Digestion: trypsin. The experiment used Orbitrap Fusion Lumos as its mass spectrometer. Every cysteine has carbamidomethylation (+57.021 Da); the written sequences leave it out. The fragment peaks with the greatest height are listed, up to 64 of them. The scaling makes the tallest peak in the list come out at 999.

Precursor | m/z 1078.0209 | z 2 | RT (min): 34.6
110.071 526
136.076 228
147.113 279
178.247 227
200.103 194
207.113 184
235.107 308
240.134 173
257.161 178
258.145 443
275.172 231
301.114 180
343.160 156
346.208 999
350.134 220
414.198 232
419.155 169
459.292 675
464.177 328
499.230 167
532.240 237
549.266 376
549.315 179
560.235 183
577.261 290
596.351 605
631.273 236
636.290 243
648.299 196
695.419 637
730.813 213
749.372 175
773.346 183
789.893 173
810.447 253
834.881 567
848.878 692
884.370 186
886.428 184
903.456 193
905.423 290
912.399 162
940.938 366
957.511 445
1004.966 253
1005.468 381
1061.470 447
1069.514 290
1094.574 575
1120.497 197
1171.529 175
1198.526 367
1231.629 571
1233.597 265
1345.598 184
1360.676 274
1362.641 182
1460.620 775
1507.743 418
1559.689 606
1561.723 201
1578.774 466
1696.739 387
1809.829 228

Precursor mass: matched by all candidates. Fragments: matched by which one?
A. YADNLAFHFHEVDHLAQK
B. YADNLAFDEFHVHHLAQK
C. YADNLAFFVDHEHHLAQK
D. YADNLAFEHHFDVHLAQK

YADNLAFEHHFDVHLAQK (D). Totals of matched b and y ions: 24 for A, 22 for B, 22 for C and 32 for D.

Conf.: firm
Fragment assignments: H immonium 110.07; Y immonium 136.08; y1 147.11; int AQ 200.10; a2 207.11; b2 235.11; y2-H2O 257.16; y2-NH3 258.15; y2 275.17; int ADN 301.11; int DNL 343.16; y3 346.21; b3 350.13; int ADNL 414.20; y4 459.29; b4 464.18; int HFDV 499.23; a5 549.27; b5-NH3 560.24; b5 577.26; y5 596.35; b6-NH3 631.27; b6 648.30; y6 695.42; b12 2+ 730.81; y13 2+ 789.89; y7 810.45; b14 2+ 848.88; y15 2+ 903.46; b15 2+ 905.42; b16 2+ 940.94; y8 957.51; b17 2+ 1004.97; b17 2+ isotope 1005.47; b9 1061.47; parent-NH3 2+ 1069.51; y9 1094.57; b10 1198.53; y10 1231.63; b11 1345.60; y11 1360.68; b12 1460.62; y12 1507.74; b13 1559.69; y13 1578.77; b14 1696.74; b15 1809.83